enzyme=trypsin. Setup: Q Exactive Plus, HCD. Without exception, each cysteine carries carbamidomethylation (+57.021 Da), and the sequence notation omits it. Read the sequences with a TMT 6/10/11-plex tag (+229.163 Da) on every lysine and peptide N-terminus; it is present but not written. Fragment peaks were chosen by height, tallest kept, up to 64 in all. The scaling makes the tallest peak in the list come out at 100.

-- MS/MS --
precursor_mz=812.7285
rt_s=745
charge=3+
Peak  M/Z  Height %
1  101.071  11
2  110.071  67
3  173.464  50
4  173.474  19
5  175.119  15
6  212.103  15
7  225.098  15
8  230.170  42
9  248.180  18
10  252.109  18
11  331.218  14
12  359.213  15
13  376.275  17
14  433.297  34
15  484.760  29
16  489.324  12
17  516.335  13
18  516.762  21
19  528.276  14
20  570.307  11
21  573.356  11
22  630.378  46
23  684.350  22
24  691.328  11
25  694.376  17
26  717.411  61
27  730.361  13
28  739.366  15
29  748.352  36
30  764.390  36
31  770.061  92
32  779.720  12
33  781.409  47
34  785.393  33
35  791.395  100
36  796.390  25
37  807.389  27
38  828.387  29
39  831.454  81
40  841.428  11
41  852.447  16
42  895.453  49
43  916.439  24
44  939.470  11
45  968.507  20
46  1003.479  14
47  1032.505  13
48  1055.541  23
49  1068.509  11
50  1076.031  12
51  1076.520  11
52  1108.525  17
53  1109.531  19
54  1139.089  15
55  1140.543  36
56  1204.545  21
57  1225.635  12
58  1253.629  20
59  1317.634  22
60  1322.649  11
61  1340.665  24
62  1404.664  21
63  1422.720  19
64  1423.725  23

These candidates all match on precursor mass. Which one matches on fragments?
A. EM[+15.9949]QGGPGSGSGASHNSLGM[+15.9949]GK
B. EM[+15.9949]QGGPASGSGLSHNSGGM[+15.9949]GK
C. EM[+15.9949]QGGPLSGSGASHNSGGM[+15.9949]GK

B

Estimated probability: 99%
Peak annotations: 101.071 [Q immonium] | 110.071 [H immonium] | 212.103 [internal-GGP] | 230.170 [intact tag] | 331.218 [a1] | 359.213 [b1] | 376.275 [y1] | 433.297 [y2] | 484.760 [y8-CH4SO^2+] | 516.335 [y3-CH4SO] | 516.762 [y8^2+] | 570.307 [b3-CH4SO] | 573.356 [y4-CH4SO] | 630.378 [y5-CH4SO] | 684.350 [b5-CH4SO] | 691.328 [b4] | 694.376 [y5] | 717.411 [y6-CH4SO] | 748.352 [b5] | 764.390 [y15-CH4SO^2+] | 781.409 [y6] | 791.395 [p-CH4SO^3+] | 796.390 [y15^2+] | 828.387 [b15^2+] | 831.454 [y7-CH4SO] | 852.447 [b7-CH4SO] | 895.453 [y7] | 916.439 [b7] | 939.470 [b8-CH4SO] | 968.507 [y8-CH4SO] | 1003.479 [b8] | 1032.505 [y8] | 1055.541 [y9-CH4SO] | 1140.543 [b11-CH4SO] | 1204.545 [b11] | 1253.629 [b12-CH4SO] | 1317.634 [b12] | 1340.665 [b13-CH4SO] | 1404.664 [b13]